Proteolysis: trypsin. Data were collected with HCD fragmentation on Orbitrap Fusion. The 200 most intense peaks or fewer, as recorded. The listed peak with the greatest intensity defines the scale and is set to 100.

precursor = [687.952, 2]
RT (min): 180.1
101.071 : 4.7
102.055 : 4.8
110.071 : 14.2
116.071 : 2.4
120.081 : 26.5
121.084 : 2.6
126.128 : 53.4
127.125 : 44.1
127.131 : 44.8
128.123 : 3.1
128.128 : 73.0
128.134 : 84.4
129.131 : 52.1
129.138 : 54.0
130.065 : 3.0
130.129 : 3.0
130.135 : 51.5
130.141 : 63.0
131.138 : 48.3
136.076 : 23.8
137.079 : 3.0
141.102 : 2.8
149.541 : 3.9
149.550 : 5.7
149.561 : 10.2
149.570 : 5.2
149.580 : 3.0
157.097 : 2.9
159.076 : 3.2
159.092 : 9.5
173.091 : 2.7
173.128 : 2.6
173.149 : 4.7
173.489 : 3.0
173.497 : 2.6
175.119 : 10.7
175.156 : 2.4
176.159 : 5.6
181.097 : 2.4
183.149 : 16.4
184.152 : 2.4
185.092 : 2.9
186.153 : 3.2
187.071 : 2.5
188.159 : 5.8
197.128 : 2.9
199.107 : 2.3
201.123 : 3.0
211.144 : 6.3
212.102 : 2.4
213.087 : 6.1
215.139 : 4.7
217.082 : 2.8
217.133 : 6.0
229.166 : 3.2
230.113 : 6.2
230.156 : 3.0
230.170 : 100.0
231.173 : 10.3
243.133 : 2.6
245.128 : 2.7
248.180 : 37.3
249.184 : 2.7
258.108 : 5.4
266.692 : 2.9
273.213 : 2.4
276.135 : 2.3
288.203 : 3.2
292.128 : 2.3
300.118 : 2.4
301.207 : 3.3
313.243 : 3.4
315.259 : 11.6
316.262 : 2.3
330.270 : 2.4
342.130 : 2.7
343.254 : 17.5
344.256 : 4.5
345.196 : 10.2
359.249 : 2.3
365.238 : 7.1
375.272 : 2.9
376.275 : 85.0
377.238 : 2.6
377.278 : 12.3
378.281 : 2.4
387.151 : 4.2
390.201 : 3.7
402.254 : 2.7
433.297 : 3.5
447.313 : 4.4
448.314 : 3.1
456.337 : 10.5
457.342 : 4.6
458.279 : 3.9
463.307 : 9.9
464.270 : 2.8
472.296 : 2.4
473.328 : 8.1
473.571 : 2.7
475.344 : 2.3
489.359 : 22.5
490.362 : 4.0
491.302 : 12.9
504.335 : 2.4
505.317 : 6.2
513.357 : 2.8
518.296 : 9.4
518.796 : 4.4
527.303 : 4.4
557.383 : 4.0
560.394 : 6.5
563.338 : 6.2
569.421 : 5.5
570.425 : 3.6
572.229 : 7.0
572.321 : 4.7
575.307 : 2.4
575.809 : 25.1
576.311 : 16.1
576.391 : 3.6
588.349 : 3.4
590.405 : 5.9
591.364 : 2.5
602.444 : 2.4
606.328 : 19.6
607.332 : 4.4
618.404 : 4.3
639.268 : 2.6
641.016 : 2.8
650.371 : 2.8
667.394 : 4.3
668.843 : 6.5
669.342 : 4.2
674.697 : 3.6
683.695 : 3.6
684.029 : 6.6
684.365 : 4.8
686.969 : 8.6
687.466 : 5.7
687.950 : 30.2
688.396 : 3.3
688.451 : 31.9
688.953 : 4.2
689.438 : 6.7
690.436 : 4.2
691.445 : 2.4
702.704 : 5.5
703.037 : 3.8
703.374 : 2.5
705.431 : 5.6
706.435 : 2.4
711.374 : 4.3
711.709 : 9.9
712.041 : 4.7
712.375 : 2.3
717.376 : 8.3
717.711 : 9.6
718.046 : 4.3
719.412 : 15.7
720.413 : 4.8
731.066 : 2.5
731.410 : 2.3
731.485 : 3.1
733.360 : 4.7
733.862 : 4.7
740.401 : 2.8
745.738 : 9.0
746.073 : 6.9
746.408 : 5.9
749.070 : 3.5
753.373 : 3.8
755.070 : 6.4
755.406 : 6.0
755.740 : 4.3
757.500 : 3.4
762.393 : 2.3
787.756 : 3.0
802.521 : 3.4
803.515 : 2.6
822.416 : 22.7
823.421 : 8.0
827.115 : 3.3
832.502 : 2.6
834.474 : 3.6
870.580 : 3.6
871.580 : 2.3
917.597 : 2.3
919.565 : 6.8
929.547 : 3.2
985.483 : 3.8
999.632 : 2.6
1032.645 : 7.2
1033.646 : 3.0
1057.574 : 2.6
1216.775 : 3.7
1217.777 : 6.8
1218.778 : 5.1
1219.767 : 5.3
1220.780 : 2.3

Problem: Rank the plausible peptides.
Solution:
#1 (+229.16)-IITSLLEK(+229.16) | strong

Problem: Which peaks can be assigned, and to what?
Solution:
y1	376.275
y2	505.317
y3	618.404
y4	731.485
y6	919.565
y7	1032.645
b1	343.254
b2	456.337
b3	557.383
b5	757.500
b6	870.580
b7	999.632
y1-NH3	359.249
a1	315.259
p²⁺	687.950
immonium E	102.055
cleaved tag	230.170
tag reporter	126.128
tag reporter	127.125
tag reporter	127.131
tag reporter	128.123
tag reporter	128.128
tag reporter	128.134
tag reporter	129.131
tag reporter	129.138
tag reporter	130.129
tag reporter	130.135
tag reporter	130.141
tag reporter	131.138
cleaved tag M+1	231.173
a1 M+1	316.262
b1 M+1	344.256
y1 M+1	377.278
y1 M+2	378.281
b2 M+1	457.342
p²⁺ M+1	688.451
p²⁺ M+2	688.953
b6 M+1	871.580
y7 M+1	1033.646